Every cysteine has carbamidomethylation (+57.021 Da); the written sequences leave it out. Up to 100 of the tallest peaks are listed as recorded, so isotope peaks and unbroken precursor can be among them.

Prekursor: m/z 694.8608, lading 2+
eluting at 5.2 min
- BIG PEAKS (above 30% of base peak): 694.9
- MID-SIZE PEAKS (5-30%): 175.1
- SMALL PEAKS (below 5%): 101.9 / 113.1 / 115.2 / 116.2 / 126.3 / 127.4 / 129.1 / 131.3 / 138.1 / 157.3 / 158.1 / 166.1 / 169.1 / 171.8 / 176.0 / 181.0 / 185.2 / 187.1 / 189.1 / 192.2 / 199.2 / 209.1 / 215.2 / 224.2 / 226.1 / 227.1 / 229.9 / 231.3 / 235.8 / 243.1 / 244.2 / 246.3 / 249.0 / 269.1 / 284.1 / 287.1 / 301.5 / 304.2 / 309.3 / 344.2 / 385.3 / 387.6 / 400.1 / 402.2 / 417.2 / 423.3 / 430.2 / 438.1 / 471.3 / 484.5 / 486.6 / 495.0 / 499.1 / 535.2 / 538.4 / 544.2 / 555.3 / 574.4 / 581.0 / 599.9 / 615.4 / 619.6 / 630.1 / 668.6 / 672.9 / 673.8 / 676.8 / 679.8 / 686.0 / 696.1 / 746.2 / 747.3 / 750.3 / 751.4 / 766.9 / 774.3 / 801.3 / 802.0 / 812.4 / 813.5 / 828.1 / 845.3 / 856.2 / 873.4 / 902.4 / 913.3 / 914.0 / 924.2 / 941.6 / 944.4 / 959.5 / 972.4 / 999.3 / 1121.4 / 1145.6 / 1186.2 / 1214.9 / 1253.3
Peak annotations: 175.1 y1, 304.2 y2, 417.2 y3, 615.4 y5, 801.3 y7, 902.4 y8, 959.5 y9, 1145.6 y11, 244.2 b2, 430.2 b4, 774.3 b8, 873.4 b9, 972.4 b10, 287.1 y2-NH3, 941.6 y9-H2O, 226.1 b2-H2O, 227.1 b2-NH3, 284.1 b3-NH3, 402.2 a4, 845.3 a9, 944.4 a10, 686.0 parent-H2O++
ID: SRGEGTGEVVLER
ID confidence: near certain
Modifications: none
Elemental formula: C56H97N19O22
Monoisotopic mass: 1387.7056 Da
Error: +1.1 ppm
Backbone bonds with an ion: 9 of 12
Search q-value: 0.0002

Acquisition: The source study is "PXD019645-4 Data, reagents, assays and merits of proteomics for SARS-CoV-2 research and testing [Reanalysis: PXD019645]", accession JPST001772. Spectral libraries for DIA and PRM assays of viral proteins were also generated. The digesting enzyme was trypsin. Tandem mass spectra were obtained on Orbitrap Fusion Lumos. Low-resolution MS/MS; allow 0.5 m/z on fragment masses.